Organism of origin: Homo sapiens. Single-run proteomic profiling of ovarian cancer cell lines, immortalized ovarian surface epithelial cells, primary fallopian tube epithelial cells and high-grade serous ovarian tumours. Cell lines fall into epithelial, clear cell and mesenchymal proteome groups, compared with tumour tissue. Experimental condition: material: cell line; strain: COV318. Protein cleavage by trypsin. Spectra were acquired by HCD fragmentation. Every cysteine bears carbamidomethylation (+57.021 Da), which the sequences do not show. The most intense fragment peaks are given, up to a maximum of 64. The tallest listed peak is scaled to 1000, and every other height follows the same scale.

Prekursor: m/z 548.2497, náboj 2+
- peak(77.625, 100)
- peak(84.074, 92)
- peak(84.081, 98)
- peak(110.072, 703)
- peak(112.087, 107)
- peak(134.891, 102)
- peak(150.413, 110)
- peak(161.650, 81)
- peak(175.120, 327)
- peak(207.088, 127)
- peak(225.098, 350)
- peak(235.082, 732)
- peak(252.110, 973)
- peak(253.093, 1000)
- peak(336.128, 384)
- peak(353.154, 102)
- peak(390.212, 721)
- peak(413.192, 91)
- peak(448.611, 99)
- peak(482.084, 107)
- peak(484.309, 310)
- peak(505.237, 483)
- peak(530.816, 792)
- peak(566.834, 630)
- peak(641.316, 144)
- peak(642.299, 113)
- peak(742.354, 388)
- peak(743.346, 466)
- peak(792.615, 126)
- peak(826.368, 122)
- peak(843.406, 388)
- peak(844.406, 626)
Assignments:
m/z 175.120: y1 +R
m/z 390.212: y3 +QS
m/z 505.237: y4 +N[+0.9840]
m/z 642.299: y5 +H
m/z 743.346: y6 +T
m/z 252.110: b2 +NH
m/z 353.154: b3 +T
m/z 235.082: b2-NH3
m/z 336.128: b3-NH3
m/z 225.098: int(HN[+0.9840]-CO)
m/z 253.093: int(HN[+0.9840])
m/z 110.072: immonium H
m/z 112.087: immonium R-NH3
Peptide call: NHTTHN[+0.9840]QSR
Confidence: 0.90
Next best: NHTTHNQ[+0.9840]SR (0.05)
The fragments leave the site open.
Mods: deamidation on N6
Elemental formula: C42H66N18O17
Precursor error: -0.4 ppm
Share of listed intensity explained: 59%
From protein: Large ribosomal subunit protein eL29 (RPL29, P47914)
Species: Homo sapiens
Measured neutral mass: 1094.485 Da
Stretches of unproven order: N1-H2, Q7-S8